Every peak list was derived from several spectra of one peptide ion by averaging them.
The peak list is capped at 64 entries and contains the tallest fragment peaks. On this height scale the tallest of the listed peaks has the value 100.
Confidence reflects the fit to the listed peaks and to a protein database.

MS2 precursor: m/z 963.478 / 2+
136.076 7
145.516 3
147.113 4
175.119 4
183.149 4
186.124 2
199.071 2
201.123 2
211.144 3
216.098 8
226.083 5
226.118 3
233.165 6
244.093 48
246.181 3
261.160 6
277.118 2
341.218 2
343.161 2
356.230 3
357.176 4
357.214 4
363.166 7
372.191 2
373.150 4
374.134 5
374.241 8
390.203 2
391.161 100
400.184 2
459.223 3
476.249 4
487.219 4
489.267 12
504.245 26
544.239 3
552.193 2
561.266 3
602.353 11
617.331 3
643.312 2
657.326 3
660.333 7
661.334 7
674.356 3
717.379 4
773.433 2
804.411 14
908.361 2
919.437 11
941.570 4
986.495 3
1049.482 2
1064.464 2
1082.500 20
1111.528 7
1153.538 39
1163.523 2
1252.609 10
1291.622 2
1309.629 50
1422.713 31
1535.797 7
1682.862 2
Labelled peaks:
mz,ion
136.076,imm(Y)
147.113,y1
216.098,a2
226.083,b2-H2O
233.165,internal FI-CO
244.093,b2
246.181,y2
261.160,internal FI
277.118,internal EF
341.218,internal IGVA
343.161,internal DQV
356.230,y3-H2O
357.176,internal IDQ
357.214,y3-NH3
363.166,a3
372.191,internal EFI-H2O
373.150,b3-H2O
374.134,b3-NH3
374.241,y3
390.203,internal EFI
391.161,b3
476.249,a4
487.219,b4-NH3
489.267,y4
504.245,b4
602.353,y5
617.331,b5
657.326,b6-NH3
674.356,b6
717.379,y6
804.411,y7
919.437,y8
1082.500,y9
1153.538,y10
1252.609,y11
1291.622,y12-H2O
1309.629,y12
1422.713,y13
1535.797,y14
1682.862,y15
Assignment: NEFIIGVAYDSDIDQVK
Certainty: almost certain, 99%
Alternatives: n/a
PTMs: none; Formula: C86H132N20O30; Bonds covered: 15 of 16; Protein's organism: Escherichia coli

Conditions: Sampled organism(s): Escherichia coli. Fragment ions were generated by HCD.